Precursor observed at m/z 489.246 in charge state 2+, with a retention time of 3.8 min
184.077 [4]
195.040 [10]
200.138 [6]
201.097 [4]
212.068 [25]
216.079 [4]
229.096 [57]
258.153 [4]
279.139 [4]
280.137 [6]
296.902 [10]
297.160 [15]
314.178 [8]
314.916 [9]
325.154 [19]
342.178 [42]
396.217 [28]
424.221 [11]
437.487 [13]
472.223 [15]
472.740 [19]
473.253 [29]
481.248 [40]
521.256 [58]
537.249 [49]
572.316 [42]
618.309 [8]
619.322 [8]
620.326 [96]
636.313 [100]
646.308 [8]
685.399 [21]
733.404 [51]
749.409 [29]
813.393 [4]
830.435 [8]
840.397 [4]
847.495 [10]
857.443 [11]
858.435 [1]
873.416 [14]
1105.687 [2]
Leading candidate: NNIVNTM(ox)R
Conf.: high
Other candidates: n/a
Modified residues: oxidation on M7; Backbone bonds with an ion: 3 of 7; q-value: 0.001; Precursor neutral mass: 976.477 Da; Order not shown by the fragments: N5-R8
Peaks accounted for:
mz,ion
201.10,a2
212.07,b2-17
229.10,b2
314.18,a3
325.15,b3-17
342.18,b3
424.22,b4-17
473.25,y4-64
537.25,y4
572.32,y5-64
618.31,y5-18
636.31,y5
685.40,y6-64
749.41,y6

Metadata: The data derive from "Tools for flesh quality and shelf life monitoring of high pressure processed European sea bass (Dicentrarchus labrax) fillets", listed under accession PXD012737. Species of origin: Dicentrarchus labrax. Recorded for this sample: run type: pooled QC. The protease here was trypsin. The mass spectrometer was TripleTOF 5600.